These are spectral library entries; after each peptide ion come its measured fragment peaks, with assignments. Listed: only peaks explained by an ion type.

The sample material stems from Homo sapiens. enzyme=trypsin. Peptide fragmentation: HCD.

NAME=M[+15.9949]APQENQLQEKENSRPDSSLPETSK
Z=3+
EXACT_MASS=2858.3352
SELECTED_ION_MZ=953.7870
[129.103, 45] "y1-H2O"
[147.114, 42] "y1"
[191.086, 245] "a2"
[219.081, 141] "b2"
[226.120, 80] "PQ internal"
[234.146, 52] "y2"
[335.194, 103] "y3"
[355.162, 70] "PQE internal"
[469.208, 26] "PQEN internal"
[543.277, 35] "y5-H2O"
[561.290, 184] "y5"
[573.238, 30] "b5"
[597.269, 26] "PQENQ internal"
[709.352, 46] "y13(2+)"
[773.877, 37] "y14(2+)"
[837.922, 57] "y15(2+)"
[848.442, 106] "y8"
[881.099, 999] "y23(3+)"
[900.429, 24] "b15(2+)"
[902.442, 60] "y16(2+)"
[904.779, 41] "y24(3+)"
[932.461, 380] "parent-CH4SO(3+)"
[948.120, 212] "parent-NH3(3+)"
[957.968, 26] "y17-NH3(2+)"
[966.467, 47] "y17(2+)"
[1006.470, 32] "b17(2+)"
[1023.017, 61] "y18(2+)"
[1023.511, 85] "y18(2+) M+1"
[1060.513, 41] "y10"
[1078.533, 29] "y19-NH3(2+)"
[1087.047, 43] "y19(2+)"
[1144.068, 133] "y20(2+)"
[1150.052, 35] "b20(2+)"
[1200.087, 30] "y21-NH3(2+)"
[1208.592, 94] "y21(2+)"
[1272.622, 26] "y22(2+)"
[1303.651, 38] "y12"
[1312.644, 53] "y23-NH3(2+)"
[1321.152, 273] "y23(2+)"
Est. probability: 0.99

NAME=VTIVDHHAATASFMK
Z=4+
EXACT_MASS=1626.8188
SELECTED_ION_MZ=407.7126
[104.053, 192] "M immonium"
[110.072, 549] "H immonium"
[120.081, 999] "F immonium"
[129.103, 404] "y1-H2O"
[130.087, 304] "y1-NH3"
[147.113, 577] "y1"
[173.129, 366] "a2"
[183.113, 88] "b2-H2O"
[201.124, 468] "b2"
[278.153, 492] "y2"
[296.197, 125] "b3-H2O"
[352.161, 159] "VDH internal"
[425.221, 229] "y3"
[437.237, 101] "b8(2+)"
[512.254, 315] "y4"
[514.266, 102] "b10-H2O(2+)"
[583.293, 111] "y5"
[826.413, 123] "y8"
[827.415, 130] "y8 M+1"
[963.474, 105] "y9"
Est. probability: 0.99

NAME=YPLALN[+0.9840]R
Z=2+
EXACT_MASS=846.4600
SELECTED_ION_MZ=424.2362
[112.087, 10] "R-NH3 immonium"
[136.075, 537] "Y immonium"
[157.133, 35] "LA-CO internal"
[158.092, 40] "y1-NH3"
[175.119, 412] "y1"
[183.149, 466] "PL-CO internal"
[185.128, 35] "LA internal"
[211.144, 210] "PL internal"
[233.128, 230] "a2"
[261.123, 121] "b2"
[273.117, 39] "y2-NH3"
[282.181, 83] "PLA internal"
[290.145, 51] "y2"
[342.705, 454] "y6(2+)"
[374.207, 11] "b3"
[386.202, 12] "y3-NH3"
[403.229, 180] "y3"
[457.242, 20] "y4-NH3"
[474.266, 999] "y4"
[510.289, 24] "PLALN[+0.9840] internal"
[570.327, 26] "y5-NH3"
[587.350, 915] "y5"
[684.403, 323] "y6"
Est. probability: 0.99